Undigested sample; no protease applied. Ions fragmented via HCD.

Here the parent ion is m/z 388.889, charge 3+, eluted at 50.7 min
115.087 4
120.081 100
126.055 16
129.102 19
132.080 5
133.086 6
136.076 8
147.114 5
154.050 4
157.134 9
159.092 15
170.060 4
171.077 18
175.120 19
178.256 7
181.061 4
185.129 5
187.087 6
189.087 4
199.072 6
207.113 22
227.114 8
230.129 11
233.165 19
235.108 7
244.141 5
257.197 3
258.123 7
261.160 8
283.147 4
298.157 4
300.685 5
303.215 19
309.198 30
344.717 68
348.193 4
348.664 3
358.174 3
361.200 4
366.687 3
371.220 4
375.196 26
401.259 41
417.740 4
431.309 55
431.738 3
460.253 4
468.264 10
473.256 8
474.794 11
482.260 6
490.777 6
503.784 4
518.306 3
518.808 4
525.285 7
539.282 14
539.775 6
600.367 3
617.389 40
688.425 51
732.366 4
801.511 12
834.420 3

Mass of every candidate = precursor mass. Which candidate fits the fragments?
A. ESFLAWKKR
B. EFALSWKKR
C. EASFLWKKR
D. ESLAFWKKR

Answer: A
Matched b and y ion counts: 11 for A, 6 for B, 6 for C and 7 for D.

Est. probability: 99%
Matched peaks: 175.120 -> y1 +R | 303.215 -> y2 +K | 431.309 -> y3 +K | 617.389 -> y4 +W | 309.198 -> y4^2 | 688.425 -> y5 +A | 344.717 -> y5^2 | 801.511 -> y6 +L | 401.259 -> y6^2 | 474.794 -> y7^2 +F | 518.306 -> y8^2 +S | 600.367 -> y4-17 | 300.685 -> y4-17^2 | 199.072 -> b2-18 | 189.087 -> a2 | 157.134 -> LA-28 internal | 185.129 -> LA internal | 207.113 -> SF-28 internal | 230.129 -> AW-28 internal | 233.165 -> FL-28 internal | 235.108 -> SF internal | 257.197 -> KK internal | 258.123 -> AW internal | 261.160 -> FL internal | 348.193 -> SFL internal | 120.081 -> immonium F | 159.092 -> immonium W | 518.808 -> y8^2 isotope